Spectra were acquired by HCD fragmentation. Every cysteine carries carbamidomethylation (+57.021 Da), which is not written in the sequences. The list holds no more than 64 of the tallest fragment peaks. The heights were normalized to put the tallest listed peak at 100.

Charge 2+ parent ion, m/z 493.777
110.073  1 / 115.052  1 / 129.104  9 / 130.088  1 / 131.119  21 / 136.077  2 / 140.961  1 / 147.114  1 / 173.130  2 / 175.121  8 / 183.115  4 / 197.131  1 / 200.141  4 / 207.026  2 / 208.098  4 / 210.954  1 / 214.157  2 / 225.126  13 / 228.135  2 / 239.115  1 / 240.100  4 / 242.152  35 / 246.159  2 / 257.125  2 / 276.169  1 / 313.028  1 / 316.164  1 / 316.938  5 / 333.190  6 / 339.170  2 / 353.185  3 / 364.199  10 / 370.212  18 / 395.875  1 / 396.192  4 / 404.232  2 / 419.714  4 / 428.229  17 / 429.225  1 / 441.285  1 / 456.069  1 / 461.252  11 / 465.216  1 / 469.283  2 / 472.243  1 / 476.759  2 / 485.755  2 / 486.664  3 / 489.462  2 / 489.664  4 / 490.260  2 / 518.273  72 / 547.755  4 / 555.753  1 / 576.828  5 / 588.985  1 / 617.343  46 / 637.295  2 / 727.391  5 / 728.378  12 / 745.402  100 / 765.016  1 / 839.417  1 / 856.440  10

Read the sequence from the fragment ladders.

The precursor ion at m/z 493.777 carries charge 2+, so its neutral mass is 985.539 Da.

y ladder, read from the C-terminal end, beginning with water plus a proton (19.018):
y1 175.121: +156.103 = R
y2 246.159: +71.038 = A
y3 333.190: +87.031 = S
y4 404.232: +71.042 = A
y5 461.252: +57.020 = G
y6 518.273: +57.021 = G
y7 617.343: +99.070 = V
y8 745.402: +128.059 = Q
Taking the last y ion from MH+ leaves 241.14 = possibly L/I + Q (order not shown)

b series read N-terminus first; origin at a proton (1.007):
b2 242.152: +241.145 = possibly L/I + Q (order not shown)
b3 370.212: +128.060 = Q
b4 469.283: +99.071 = V

The steps fix <241.145>QVGGASAR, where a mass stands for residues that they leave open.

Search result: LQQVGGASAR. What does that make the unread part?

- LQ: calculated 241.143, observed 241.145
Peptide mass: 985.530 Da (calculated).

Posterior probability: 0.99
Assigned peaks: 115.05 is int GG; 175.12 is y1; 200.14 is int QV-28; 214.16 is a2; 225.13 is b2-17; 228.14 is int QV; 242.15 is b2; 246.16 is y2; 257.13 is int QQ; 316.16 is y3-17; 333.19 is y3; 353.19 is b3-17; 364.20 is y8-18^2+; 370.21 is b3; 404.23 is y4; 428.23 is y9-18^2+; 441.29 is a4; 461.25 is y5; 469.28 is b4; 518.27 is y6; 617.34 is y7; 727.39 is y8-18; 728.38 is y8-17; 745.40 is y8; 856.44 is y9-17